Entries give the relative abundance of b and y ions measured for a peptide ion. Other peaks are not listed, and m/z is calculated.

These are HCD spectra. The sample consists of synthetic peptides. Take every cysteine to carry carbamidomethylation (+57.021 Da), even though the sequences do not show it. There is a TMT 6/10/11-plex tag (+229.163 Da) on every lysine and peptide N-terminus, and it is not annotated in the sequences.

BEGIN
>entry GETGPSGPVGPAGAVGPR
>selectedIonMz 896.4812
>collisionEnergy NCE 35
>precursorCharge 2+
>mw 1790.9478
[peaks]
m/z:175.119 int:12 id:y1
m/z:272.172 int:14 id:y2
m/z:287.192 int:26 id:b1
m/z:329.193 int:26 id:y3
m/z:416.234 int:100 id:b2
m/z:428.262 int:12 id:y4
m/z:489.280 int:33 id:y11²⁺
m/z:499.299 int:8 id:y5
m/z:517.282 int:61 id:b3
m/z:556.320 int:18 id:y6
m/z:574.303 int:70 id:b4
m/z:609.833 int:5 id:y14²⁺
m/z:627.357 int:5 id:y7
m/z:638.344 int:2 id:y15²⁺
m/z:671.356 int:8 id:b5
m/z:724.410 int:32 id:y8
m/z:758.388 int:37 id:b6
m/z:781.432 int:80 id:y9
m/z:815.410 int:66 id:b7
m/z:880.500 int:11 id:y10
m/z:912.462 int:11 id:b8
m/z:977.553 int:58 id:y11
m/z:1011.531 int:65 id:b9
m/z:1034.574 int:55 id:y12
m/z:1068.552 int:52 id:b10
m/z:1121.606 int:18 id:y13
m/z:1165.605 int:3 id:b11
m/z:1218.659 int:81 id:y14
m/z:1236.642 int:13 id:b12
m/z:1275.680 int:82 id:y15
m/z:1293.664 int:14 id:b13
m/z:1364.701 int:27 id:b14
m/z:1376.728 int:70 id:y16
m/z:1463.769 int:18 id:b15
m/z:1505.771 int:14 id:y17
m/z:1520.791 int:9 id:b16
m/z:1617.843 int:20 id:b17
END

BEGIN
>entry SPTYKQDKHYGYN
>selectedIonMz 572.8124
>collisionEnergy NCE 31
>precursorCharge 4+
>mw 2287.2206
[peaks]
m/z:133.061 int:9 id:y1
m/z:296.124 int:6 id:y2
m/z:317.202 int:3 id:b1
m/z:353.146 int:3 id:y3
m/z:505.766 int:16 id:y6²⁺
m/z:515.303 int:2 id:b3
m/z:516.209 int:8 id:y4
m/z:518.316 int:4 id:b5²⁺
m/z:545.994 int:43 id:b8³⁺
m/z:563.280 int:1 id:y7²⁺
m/z:582.345 int:19 id:b6²⁺
m/z:591.680 int:100 id:b9³⁺
m/z:639.858 int:30 id:b7²⁺
m/z:646.035 int:13 id:b10³⁺
m/z:653.268 int:3 id:y5
m/z:658.016 int:4 id:y12³⁺
m/z:665.042 int:11 id:b11³⁺
m/z:719.396 int:7 id:b12³⁺
END

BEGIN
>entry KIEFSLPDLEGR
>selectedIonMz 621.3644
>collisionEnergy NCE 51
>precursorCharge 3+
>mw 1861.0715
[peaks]
m/z:175.119 int:52 id:y1
m/z:232.140 int:100 id:y2
m/z:294.218 int:35 id:b1²⁺
m/z:350.760 int:17 id:b2²⁺
m/z:361.183 int:11 id:y3
m/z:415.281 int:94 id:b3²⁺
m/z:474.267 int:79 id:y4
m/z:488.815 int:25 id:b4²⁺
m/z:532.331 int:32 id:b5²⁺
m/z:587.428 int:25 id:b1
m/z:588.873 int:3 id:b6²⁺
m/z:589.294 int:12 id:y5
m/z:686.347 int:20 id:y6
m/z:694.913 int:2 id:b8²⁺
m/z:700.512 int:5 id:b2
m/z:799.431 int:3 id:y7
m/z:829.555 int:13 id:b3
m/z:886.463 int:3 id:y8
m/z:976.623 int:4 id:b4
m/z:1033.531 int:4 id:y9
m/z:1063.655 int:3 id:b5
m/z:1162.574 int:1 id:y10
m/z:1275.658 int:1 id:y11
END

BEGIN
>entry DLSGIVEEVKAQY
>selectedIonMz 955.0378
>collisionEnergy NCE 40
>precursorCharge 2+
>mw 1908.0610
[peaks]
m/z:310.140 int:1 id:y2
m/z:345.197 int:100 id:b1
m/z:458.281 int:32 id:b2
m/z:545.313 int:27 id:b3
m/z:602.335 int:56 id:b4
m/z:715.419 int:55 id:b5
m/z:738.435 int:23 id:y4
m/z:764.953 int:35 id:b10²⁺
m/z:800.472 int:12 id:b11²⁺
m/z:814.487 int:31 id:b6
m/z:837.503 int:12 id:y5
m/z:864.501 int:11 id:b12²⁺
m/z:943.530 int:24 id:b7
m/z:966.546 int:8 id:y6
m/z:1072.572 int:31 id:b8
m/z:1095.588 int:8 id:y7
m/z:1171.641 int:11 id:b9
m/z:1194.657 int:9 id:y8
m/z:1307.741 int:2 id:y9
m/z:1364.762 int:4 id:y10
m/z:1451.794 int:4 id:y11
m/z:1564.878 int:2 id:y12
END

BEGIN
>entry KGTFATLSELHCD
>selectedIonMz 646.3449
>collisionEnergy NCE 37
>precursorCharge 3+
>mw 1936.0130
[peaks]
m/z:134.045 int:8 id:y1
m/z:294.075 int:38 id:y2
m/z:294.218 int:14 id:b1²⁺
m/z:322.728 int:2 id:b2²⁺
m/z:373.252 int:10 id:b3²⁺
m/z:431.134 int:31 id:y3
m/z:446.786 int:9 id:b4²⁺
m/z:482.305 int:32 id:b5²⁺
m/z:532.829 int:75 id:b6²⁺
m/z:544.218 int:4 id:y4
m/z:587.428 int:13 id:b1
m/z:589.371 int:55 id:b7²⁺
m/z:632.887 int:70 id:b8²⁺
m/z:697.408 int:100 id:b9²⁺
m/z:753.950 int:22 id:b10²⁺
m/z:1064.651 int:4 id:b6
m/z:1393.809 int:4 id:b9
END

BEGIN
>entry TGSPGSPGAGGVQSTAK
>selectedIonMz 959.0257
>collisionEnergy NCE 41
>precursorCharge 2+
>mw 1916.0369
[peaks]
m/z:331.218 int:35 id:b1
m/z:376.276 int:63 id:y1
m/z:388.239 int:46 id:b2
m/z:475.271 int:100 id:b3
m/z:548.361 int:29 id:y3
m/z:572.324 int:2 id:b4
m/z:601.341 int:19 id:y11²⁺
m/z:629.346 int:33 id:b5
m/z:635.393 int:46 id:y4
m/z:716.378 int:56 id:b6
m/z:721.894 int:2 id:y14²⁺
m/z:763.451 int:31 id:y5
m/z:813.430 int:1 id:b7
m/z:862.520 int:9 id:y6
m/z:870.452 int:12 id:b8
m/z:919.541 int:11 id:y7
m/z:941.489 int:11 id:b9
m/z:976.562 int:23 id:y8
m/z:998.510 int:7 id:b10
m/z:1047.600 int:10 id:y9
m/z:1055.532 int:16 id:b11
m/z:1104.621 int:11 id:y10
m/z:1154.600 int:8 id:b12
m/z:1201.674 int:38 id:y11
m/z:1282.659 int:5 id:b13
m/z:1288.706 int:5 id:y12
m/z:1345.727 int:4 id:y13
m/z:1369.691 int:2 id:b14
m/z:1442.780 int:12 id:y14
m/z:1470.739 int:1 id:b15
m/z:1541.776 int:1 id:b16
m/z:1586.834 int:2 id:y16
END

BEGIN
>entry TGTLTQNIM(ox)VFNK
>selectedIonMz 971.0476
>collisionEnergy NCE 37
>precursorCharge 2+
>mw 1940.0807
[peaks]
m/z:331.218 int:49 id:b1
m/z:376.276 int:88 id:y1
m/z:388.239 int:25 id:b2
m/z:489.287 int:85 id:b3
m/z:490.319 int:58 id:y2
m/z:602.371 int:66 id:b4
m/z:637.387 int:84 id:y3
m/z:703.419 int:57 id:b5
m/z:736.456 int:44 id:y4
m/z:831.477 int:57 id:b6
m/z:883.491 int:7 id:y5
m/z:945.520 int:100 id:b7
m/z:996.575 int:4 id:y6
m/z:1058.604 int:56 id:b8
m/z:1110.618 int:4 id:y7
m/z:1205.640 int:6 id:b9
m/z:1304.708 int:4 id:b10
END